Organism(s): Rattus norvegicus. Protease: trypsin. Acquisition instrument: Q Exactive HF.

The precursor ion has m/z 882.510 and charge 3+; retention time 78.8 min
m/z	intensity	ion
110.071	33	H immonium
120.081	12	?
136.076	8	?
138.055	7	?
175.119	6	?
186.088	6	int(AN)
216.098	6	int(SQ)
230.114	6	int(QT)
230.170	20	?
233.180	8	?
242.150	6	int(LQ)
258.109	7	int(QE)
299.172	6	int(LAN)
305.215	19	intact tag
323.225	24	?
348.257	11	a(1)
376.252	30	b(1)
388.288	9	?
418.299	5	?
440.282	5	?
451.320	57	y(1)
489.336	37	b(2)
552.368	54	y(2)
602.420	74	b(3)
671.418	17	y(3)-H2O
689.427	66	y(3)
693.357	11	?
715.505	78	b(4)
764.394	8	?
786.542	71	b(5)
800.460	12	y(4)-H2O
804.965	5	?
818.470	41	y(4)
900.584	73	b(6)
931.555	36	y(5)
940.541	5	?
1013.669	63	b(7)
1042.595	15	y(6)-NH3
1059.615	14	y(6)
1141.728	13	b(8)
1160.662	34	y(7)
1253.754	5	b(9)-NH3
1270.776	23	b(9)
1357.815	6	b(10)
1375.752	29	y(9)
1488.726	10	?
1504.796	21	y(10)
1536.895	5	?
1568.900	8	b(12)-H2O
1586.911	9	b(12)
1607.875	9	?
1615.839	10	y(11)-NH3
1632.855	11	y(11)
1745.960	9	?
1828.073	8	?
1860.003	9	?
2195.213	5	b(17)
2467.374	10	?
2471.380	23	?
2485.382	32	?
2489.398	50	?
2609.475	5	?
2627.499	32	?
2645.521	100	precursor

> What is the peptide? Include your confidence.
(+304.21)-AILLANLQESQTQLEHTK(+304.21), probability 0.99

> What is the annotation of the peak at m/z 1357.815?
Ion: b(10). m/z: 1357.815. Corresponds to the first 10 residues (AILLANLQES), charge 1+.

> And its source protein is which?
BICD cargo adaptor 1 (Bicd1, A0A8I5ZKI9), residues 341 to 358.

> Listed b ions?
b1, b2, b3, b4, b5, b6, b7, b8, b9, b10, b12 and b17.